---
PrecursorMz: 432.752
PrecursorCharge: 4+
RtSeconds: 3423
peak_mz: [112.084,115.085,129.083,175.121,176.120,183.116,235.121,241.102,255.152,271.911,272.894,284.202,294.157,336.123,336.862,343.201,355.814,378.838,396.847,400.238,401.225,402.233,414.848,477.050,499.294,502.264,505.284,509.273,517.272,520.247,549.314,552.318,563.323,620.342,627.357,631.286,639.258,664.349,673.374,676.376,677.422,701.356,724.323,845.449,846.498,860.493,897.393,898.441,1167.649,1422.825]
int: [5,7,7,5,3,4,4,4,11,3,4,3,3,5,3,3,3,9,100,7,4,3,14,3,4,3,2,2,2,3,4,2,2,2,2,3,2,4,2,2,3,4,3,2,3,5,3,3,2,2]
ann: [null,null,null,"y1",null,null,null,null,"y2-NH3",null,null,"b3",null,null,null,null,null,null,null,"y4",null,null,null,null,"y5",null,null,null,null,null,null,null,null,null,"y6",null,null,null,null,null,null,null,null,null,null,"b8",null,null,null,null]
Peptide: IAVLKDGYLQQVGAPR
Match confidence: probable, 90%
Elemental formula: C78H130N22O22
Monoisotopic mass: 1726.9730 Da
Explained intensity: 13%
Bonds covered: 6 of 15
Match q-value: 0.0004
Species: Corynebacterium glutamicum
Neutral mass: 1726.979 Da
Order taken from the database: I1-V3, L4-Y8, L9-Q10, G13-P15

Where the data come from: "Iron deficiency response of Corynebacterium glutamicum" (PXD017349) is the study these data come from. Sample species: Corynebacterium glutamicum ATCC 13032. Sample conditions: strain: ATCC 13032; genotype: wild type; material: cells; medium: glucose minimal medium; time: late exponential phase; treatment: regular iron; dose: 36 µM iron. Proteolysis: trypsin. The data come from TripleTOF 6600.